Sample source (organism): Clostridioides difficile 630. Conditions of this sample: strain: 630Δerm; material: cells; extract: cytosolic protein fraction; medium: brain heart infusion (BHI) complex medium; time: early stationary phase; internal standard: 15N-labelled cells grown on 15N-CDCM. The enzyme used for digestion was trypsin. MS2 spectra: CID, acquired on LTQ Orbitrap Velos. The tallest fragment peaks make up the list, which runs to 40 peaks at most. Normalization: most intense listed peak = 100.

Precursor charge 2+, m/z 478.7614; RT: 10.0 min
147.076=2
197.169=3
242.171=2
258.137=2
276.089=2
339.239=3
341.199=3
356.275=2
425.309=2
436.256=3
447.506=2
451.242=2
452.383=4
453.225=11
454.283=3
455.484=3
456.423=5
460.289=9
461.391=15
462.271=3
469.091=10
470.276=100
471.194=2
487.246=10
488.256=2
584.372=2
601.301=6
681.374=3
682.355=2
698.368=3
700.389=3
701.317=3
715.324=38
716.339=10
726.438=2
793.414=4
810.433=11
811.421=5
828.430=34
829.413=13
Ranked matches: {"KINNPNEK": 0.99}
Calculated monoisotopic mass: 955.5087 Da | Precursor error: -0.5 ppm | Taxon: Clostridioides difficile | Neutral mass: 955.508 Da
Peak identities: 470.276 = b4 | 715.324 = y6 | 828.430 = y7 | 810.433 = b7 | 716.339 = y6 isotope | 487.246 = y4 | 601.301 = y5 | 811.421 = y7-NH3 | 793.414 = b7-NH3 | 681.374 = b6 | 341.199 = b6++ | 488.256 = y4 isotope | 258.137 = y2-H2O